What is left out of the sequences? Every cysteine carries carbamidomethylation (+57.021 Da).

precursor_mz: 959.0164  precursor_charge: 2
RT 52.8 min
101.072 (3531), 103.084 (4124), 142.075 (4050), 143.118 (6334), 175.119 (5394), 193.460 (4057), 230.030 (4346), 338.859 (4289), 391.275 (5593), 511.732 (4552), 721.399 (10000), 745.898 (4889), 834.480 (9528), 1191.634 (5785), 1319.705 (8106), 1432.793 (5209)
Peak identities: 101.072 -> Imm-Q, 143.118 -> a2, 175.119 -> y1, 721.399 -> y6, 834.480 -> y7, 1319.705 -> y11, 1432.793 -> y12
Assignment: GLEQGIQDNKITANLFR [probable]
Calculated mass: 1916.0116 Da; Matched intensity: 54%; Bond coverage: 5 of 16; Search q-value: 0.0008; From protein: Alpha-mannosidase 2 (MAN2A1, Q16706); Protein positions: 965-981; Protein's organism: Homo sapiens; Precursor neutral mass: 1916.018 Da; Residues the ladder does not order: G1-G5, Q7-K10, T12-F16

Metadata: The sample derives from Homo sapiens. Sample details: run type: fraction series; material: kidney cortex biopsy, pooled; fraction: gel slice 06. The proteins were cleaved with trypsin. The instrument used was Q Exactive HF.